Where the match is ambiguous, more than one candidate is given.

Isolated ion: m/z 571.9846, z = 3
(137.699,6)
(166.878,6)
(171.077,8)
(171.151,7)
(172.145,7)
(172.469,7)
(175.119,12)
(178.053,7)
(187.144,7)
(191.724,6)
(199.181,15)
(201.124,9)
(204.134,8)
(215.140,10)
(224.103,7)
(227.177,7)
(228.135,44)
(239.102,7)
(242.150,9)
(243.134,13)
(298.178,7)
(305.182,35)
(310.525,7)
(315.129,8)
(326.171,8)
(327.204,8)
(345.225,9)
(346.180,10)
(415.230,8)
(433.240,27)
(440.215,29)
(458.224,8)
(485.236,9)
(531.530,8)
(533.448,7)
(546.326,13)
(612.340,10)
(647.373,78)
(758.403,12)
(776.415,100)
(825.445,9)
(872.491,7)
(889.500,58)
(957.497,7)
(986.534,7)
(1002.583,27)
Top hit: GGLVDQAALIETLQTGK 0.99
Mods: none
Calculated mass: 1712.9309 Da
Mass error: +0.6 ppm
Cleavages seen: 10 of 16
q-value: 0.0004
Species: Synechocystis sp.
Residues whose order the peaks leave open: G1-L3, D5-A8, G16-K17
Annotation: int(TL-CO) = 187.144, int(LI-CO) = 199.181, y(2) = 204.134, int(TL) = 215.140, int(LI) = 227.177, b(3) = 228.135, int(LQ) = 242.150, int(IE) = 243.134, y(3) = 305.182, int(DQA) = 315.129, b(4) = 327.204, y(4)-H2O = 415.230, y(4) = 433.240, y(5) = 546.326, y(6) = 647.373, y(7)-H2O = 758.403, y(7) = 776.415, b(9) = 825.445, y(8) = 889.500, y(9) = 1002.583

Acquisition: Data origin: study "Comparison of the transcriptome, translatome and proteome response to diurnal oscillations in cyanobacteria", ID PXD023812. The material is from Synechocystis sp. PCC 6803 substr. GT-I. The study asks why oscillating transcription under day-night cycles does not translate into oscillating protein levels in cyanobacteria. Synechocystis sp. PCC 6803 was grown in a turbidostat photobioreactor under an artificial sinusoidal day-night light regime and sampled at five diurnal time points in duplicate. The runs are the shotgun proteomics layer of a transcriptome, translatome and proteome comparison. Digested with trypsin. Acquisition: HCD on Q Exactive HF.